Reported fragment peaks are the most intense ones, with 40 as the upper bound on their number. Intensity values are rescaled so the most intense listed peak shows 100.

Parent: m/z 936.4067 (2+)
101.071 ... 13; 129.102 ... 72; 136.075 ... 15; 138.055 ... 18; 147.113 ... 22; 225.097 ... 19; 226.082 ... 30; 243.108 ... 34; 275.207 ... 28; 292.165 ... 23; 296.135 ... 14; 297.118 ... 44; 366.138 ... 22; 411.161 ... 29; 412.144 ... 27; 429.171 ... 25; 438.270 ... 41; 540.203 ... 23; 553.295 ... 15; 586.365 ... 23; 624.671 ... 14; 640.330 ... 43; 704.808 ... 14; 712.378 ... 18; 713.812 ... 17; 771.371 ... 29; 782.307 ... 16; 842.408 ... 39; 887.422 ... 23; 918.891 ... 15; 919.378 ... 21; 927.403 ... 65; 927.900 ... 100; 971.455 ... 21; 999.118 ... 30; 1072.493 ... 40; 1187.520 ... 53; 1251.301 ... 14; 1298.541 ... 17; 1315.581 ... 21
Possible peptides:
1) QNADQQDTEAMSDYKK (99%)
Modified residues: none; Molecular formula: C75H118N22O32S; Calculated mass: 1870.8003 Da; Mass error: -0.8 ppm; Organism: Homo sapiens; Observed mass: 1870.799 Da; Residues whose order the peaks leave open: Q1-N2, A3-D4
Peak labels:
p-NH3(2+)	927.900
y_1-H2O	129.102
p-H2O(2+)	927.403
y_10	1187.520
b_3-NH3	297.118
y_5	640.330
y_3	438.270
y_9	1072.493
y_7	842.408
b_2	243.108
b_2-NH3	226.082
y_6	771.371
b_4-H2O	411.161
y_2	275.207
b_4-NH3	412.144
b_4	429.171
b_5-NH3	540.203
int. YK	292.165
y_1	147.113
y_11	1315.581
y_8	971.455
b_2-H2O	225.097
y_12-NH3(2+)	713.812
y_11-NH3	1298.541
b_7-H2O	782.307
immonium Y	136.075
y_4	553.295
b_3-H2O	296.135
a_1	101.071

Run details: The sample material stems from Homo sapiens. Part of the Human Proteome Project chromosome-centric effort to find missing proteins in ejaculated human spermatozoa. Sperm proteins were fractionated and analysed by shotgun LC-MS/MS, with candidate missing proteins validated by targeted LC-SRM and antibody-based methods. Experimental condition: material: ejaculated spermatozoa. Enzyme: trypsin. How were the ions fragmented? By HCD.